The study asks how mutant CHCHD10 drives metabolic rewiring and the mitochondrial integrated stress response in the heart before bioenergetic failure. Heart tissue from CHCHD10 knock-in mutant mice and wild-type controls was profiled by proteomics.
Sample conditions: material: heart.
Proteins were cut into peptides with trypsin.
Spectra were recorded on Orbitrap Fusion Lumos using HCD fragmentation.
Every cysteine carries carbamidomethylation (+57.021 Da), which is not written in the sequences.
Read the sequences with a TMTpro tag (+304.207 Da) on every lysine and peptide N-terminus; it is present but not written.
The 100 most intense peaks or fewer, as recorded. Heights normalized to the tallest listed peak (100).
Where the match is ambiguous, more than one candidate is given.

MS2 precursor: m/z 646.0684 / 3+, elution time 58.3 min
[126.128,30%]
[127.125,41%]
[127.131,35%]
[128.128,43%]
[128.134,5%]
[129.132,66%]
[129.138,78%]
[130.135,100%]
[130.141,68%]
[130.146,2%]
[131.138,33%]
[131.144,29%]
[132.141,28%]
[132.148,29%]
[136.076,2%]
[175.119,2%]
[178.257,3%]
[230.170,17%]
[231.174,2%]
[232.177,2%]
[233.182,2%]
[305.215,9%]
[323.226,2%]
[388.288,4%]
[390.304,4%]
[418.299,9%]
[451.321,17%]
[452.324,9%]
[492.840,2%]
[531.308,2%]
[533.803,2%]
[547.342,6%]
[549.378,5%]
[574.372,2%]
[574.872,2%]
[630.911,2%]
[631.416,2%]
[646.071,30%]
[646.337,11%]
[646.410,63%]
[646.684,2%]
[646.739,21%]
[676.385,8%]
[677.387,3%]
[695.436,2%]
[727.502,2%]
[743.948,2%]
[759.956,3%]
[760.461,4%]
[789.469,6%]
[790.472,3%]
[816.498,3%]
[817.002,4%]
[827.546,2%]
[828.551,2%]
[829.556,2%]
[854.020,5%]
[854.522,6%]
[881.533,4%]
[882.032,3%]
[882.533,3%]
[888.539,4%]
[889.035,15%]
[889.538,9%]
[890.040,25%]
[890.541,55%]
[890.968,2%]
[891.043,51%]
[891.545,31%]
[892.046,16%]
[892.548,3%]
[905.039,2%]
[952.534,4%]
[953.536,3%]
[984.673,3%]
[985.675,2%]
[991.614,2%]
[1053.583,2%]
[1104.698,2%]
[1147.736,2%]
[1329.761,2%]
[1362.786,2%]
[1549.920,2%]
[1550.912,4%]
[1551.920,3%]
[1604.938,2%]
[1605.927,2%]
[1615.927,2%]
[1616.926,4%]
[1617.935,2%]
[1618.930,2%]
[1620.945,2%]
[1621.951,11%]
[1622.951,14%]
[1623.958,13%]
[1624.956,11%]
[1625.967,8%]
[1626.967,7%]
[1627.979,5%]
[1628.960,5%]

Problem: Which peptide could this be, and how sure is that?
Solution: LEELYTKK
Assignment confidence: 0.99

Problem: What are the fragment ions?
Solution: 130.14 reporter ion, 129.14 reporter ion, 130.14 reporter ion, 129.13 reporter ion, 646.41 parent^3 13C, 128.13 reporter ion, 127.13 reporter ion, 127.13 reporter ion, 131.14 reporter ion, 126.13 reporter ion, 646.07 parent^3, 132.15 reporter ion, 131.14 reporter ion, 132.14 reporter ion, 646.74 parent^3 13C2, 451.32 y1, 305.22 intact tag, 452.32 y1 13C, 418.30 b1, 676.39 b3, 789.47 b4, 547.34 b2, 128.13 reporter ion, 952.53 b5, 390.30 a1, 760.46 y7^2 13C, 790.47 b4 13C, 953.54 b5 13C, 759.96 y7^2, 677.39 b3 13C, 984.67 y3, 574.37 y4^2, 1147.74 y4, 630.91 y5^2, 574.87 y4^2 13C, 136.08 immonium Y, 985.68 y3 13C, 130.15 reporter ion, 695.44 y6^2, 492.84 y3^2, 1053.58 b6, 631.42 y5^2 13C

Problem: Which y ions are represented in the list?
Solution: y1, y3, y4, y5, y6 and y7.

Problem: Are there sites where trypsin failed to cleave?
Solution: No cut occurred after K7, so the count is 1.

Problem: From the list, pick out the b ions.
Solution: b1, b2, b3, b4, b5 and b6.